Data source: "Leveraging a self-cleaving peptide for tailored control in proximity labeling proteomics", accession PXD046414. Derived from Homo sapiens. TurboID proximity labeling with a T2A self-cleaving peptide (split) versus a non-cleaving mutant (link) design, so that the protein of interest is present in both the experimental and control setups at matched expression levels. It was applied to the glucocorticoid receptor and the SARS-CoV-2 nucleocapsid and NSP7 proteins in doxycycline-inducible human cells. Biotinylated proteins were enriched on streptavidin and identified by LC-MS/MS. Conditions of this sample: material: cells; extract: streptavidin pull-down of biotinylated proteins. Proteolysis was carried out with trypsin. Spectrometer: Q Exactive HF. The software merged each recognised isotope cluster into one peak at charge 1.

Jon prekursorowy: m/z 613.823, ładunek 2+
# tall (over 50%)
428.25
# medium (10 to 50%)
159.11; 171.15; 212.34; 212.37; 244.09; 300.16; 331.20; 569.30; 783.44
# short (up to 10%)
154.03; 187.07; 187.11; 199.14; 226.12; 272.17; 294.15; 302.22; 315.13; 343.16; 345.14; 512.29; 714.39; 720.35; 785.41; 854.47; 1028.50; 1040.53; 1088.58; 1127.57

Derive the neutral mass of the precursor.
Applying (m/z − 1.00728) × 2 yields 1225.631 Da.

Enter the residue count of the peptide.
12 residues in total.

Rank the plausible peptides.
VSGEATIGHVEK, secure

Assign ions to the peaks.
159.11 [a2], 187.11 [b2], 226.12 [b3-H2O], 294.15 [internal GHV], 345.14 [internal SGEA], 512.29 [y4], 569.30 [y5], 783.44 [y7], 854.47 [y8], 1040.53 [y10], 1127.57 [y11]

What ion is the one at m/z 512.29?
The ion y4 accounts for m/z 512.29: the last 4 residues (HVEK), charge 1+.

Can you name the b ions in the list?
b2.

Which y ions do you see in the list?
y4, y5, y7, y8, y10 and y11.

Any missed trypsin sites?
No missed cleavages.